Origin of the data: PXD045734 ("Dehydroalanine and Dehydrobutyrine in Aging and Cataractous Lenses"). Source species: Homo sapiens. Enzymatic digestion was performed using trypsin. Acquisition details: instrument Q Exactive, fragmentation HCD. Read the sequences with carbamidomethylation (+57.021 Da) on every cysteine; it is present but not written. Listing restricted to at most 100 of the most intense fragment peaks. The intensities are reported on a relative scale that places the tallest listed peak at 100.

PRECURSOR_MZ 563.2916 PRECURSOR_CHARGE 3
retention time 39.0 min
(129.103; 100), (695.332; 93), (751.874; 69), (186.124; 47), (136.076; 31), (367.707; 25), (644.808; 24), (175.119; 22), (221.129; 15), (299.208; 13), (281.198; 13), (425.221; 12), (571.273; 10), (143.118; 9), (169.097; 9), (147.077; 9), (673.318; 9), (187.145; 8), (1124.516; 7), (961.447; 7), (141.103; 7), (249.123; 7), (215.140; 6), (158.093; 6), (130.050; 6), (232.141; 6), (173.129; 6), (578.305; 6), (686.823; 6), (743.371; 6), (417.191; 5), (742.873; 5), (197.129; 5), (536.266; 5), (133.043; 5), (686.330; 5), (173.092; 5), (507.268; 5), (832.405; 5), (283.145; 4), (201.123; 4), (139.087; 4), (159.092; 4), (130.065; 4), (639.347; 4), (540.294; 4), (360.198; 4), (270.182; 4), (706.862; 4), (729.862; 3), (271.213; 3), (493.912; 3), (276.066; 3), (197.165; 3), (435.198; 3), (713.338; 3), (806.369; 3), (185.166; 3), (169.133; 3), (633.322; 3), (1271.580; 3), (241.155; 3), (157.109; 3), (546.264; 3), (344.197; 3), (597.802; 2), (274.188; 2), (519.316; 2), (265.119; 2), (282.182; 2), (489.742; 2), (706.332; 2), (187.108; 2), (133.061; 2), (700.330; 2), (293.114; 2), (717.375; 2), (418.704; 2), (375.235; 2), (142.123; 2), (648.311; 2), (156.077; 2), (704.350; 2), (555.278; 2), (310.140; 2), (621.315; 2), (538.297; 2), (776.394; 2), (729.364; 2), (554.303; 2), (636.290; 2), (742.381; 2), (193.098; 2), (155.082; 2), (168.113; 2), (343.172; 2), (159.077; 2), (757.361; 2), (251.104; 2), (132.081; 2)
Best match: GKITFYEDRAFQGR 99%
Elemental formula: C76H114N22O22; Monoisotopic mass: 1686.8478 Da; Explained intensity: 64%; Precursor neutral mass: 1686.853 Da; Order not fixed by the main ion series: G1-K2
Assigned peaks: {"y(11)++": 695.332, "y(12)++": 751.874, "b(2)": 186.124, "imm(Y)": 136.076, "y(6)++": 367.707, "y(10)++": 644.808, "y(1)": 175.119, "internal TF-CO": 221.129, "b(3)": 299.208, "b(3)-H2O": 281.198, "y(7)++": 425.221, "y(9)++": 571.273, "b(2)-NH3": 169.097, "internal IT-CO": 187.145, "y(9)-NH3": 1124.516, "y(8)-NH3": 961.447, "b(3)-H2O++": 141.103, "internal TF": 249.123, "internal IT": 215.140, "y(1)-NH3": 158.093, "y(2)": 232.141, "y(5)": 578.305, "y(11)-NH3++": 686.823, "y(12)-H2O++ isotope": 743.371, "y(12)-H2O++": 742.873, "internal IT-H2O": 197.129, "y(11)-H2O++": 686.330, "y(4)": 507.268, "y(7)-NH3": 832.405, "y(3)": 360.198, "a(3)": 271.213, "y(10)-NH3": 1271.580, "y(1)-H2O": 157.109, "internal YE-CO": 265.119, "b(3)-NH3": 282.182, "y(8)++": 489.742, "internal YE": 293.114, "y(6)-NH3": 717.375, "y(10)-NH3++": 636.290, "b(2)-H2O": 168.113, "y(3)-NH3": 343.172}
Likely co-fragmented peptide: RYDCDCDCADFHTYLSR, 4+, precursor 564.23. Ions: y(3) 375.235, b(3) 435.198, y(4) 538.297, y(5) 639.347